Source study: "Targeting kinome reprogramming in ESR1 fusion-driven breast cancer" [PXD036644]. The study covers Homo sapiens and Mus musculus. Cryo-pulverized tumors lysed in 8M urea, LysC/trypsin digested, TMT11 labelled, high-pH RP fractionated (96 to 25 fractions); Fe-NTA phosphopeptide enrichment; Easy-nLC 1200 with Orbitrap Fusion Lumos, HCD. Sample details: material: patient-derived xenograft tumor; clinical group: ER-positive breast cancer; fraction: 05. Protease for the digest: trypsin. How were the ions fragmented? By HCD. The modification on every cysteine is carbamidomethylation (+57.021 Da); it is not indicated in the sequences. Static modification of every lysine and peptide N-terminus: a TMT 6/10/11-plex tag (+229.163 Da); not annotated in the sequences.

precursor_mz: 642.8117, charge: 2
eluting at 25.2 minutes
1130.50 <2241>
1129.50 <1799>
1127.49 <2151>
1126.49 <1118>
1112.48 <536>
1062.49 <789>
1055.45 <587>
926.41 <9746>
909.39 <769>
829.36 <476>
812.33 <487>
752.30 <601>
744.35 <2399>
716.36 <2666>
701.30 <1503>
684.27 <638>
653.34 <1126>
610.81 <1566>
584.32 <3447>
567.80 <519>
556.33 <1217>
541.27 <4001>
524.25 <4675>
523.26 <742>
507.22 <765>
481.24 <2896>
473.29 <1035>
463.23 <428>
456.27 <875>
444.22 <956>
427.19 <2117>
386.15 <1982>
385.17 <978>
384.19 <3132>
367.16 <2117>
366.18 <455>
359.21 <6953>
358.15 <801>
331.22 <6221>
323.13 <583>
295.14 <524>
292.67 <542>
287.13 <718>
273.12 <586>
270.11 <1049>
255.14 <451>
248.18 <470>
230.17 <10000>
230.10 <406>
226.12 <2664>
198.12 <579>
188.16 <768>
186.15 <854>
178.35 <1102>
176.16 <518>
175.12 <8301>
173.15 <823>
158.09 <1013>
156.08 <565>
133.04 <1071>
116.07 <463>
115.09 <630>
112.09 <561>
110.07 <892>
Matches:
- EPQCPPGDR: 99%
Formula: C50[13C]4H86N15[15N]O18S
Bond coverage: 6 of 8
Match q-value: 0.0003
Source protein: Inositol-trisphosphate 3-kinase B (ITPKB, P27987)
Protein positions: 490-498
Order not fixed by the main ion series: P6-D8
Ions assigned: 175.12 (y1), 444.22 (y4), 541.27 (y5), 701.30 (y6), 829.36 (y7), 926.41 (y8), 359.21 (b1), 456.27 (b2), 584.32 (b3), 744.35 (b4), 158.09 (y1-NH3), 273.12 (y2-NH3), 427.19 (y4-NH3), 523.26 (y5-H2O), 524.25 (y5-NH3), 684.27 (y6-NH3), 812.33 (y7-NH3), 909.39 (y8-NH3), 331.22 (a1), 556.33 (a3), 716.36 (a4), 198.12 (internal PQ-CO), 226.12 (internal PQ), 270.11 (internal PGD), 367.16 (internal PPGD), 386.15 (internal PQC), 112.09 (immonium R-NH3), 133.04 (immonium C(cam)), 230.17 (tag ion)